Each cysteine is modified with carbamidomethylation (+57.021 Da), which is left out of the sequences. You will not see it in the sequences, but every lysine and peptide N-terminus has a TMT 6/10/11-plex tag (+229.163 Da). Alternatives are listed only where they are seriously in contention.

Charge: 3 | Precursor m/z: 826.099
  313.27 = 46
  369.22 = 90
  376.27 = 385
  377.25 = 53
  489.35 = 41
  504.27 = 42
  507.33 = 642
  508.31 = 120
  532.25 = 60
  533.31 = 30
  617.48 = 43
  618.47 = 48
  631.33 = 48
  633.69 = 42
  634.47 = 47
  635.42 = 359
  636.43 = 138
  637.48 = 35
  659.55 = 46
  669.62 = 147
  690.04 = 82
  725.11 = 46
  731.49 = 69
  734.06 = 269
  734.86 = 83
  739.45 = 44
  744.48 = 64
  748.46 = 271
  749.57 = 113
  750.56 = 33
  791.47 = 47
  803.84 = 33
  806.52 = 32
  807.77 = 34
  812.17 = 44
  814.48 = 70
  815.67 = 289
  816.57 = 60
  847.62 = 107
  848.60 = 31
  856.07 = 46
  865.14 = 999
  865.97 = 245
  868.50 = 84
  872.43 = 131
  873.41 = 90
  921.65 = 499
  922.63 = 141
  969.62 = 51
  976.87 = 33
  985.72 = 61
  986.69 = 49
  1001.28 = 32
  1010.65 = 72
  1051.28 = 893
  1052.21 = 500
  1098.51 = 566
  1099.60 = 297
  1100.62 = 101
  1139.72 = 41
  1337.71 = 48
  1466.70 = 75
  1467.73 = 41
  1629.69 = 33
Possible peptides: {"YQFAETEPAAEYVLQMK": "near certain, 99%"}
Modifications: only the fixed ones | Explained intensity: 75% | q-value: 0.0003 | Stretches of unproven order: Y1-A4, T6-E7, P8-A10
Peak annotations:
865.14 b13(2+)
1051.28 b16(2+)
507.33 y2
1098.51 b7
921.65 b14(2+)
376.27 y1
635.42 y3
1099.60 b7 isotope
815.67 b12(2+)
748.46 y4
734.06 b11(2+)
669.62 b10(2+)
636.43 y3 isotope
508.31 y2 isotope
749.57 y4 isotope
847.62 y5
868.50 b5
690.04 y10(2+)
1466.70 b11
1010.65 y6
731.49 y4-NH3
985.72 b15(2+)
377.25 y1 isotope
1337.71 b10
856.07 b13-H2O(2+)
739.45 b4
617.48 y3-H2O
504.27 b2-NH3
489.35 y2-H2O
1139.72 y7
1467.73 b11 isotope
1629.69 b12
806.52 b12-H2O(2+)
848.60 y5 isotope

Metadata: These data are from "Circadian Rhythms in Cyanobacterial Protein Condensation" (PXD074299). Source species: Synechococcus elongatus PCC 7942 = FACHB-805. Sample conditions: strain: PCC 7942; time: dawn; extract: insoluble pellet fraction. Protease for the digest: trypsin. Instrument and fragmentation method: Orbitrap Fusion Lumos, CID. MS2 resolution: low (0.5 m/z tolerance).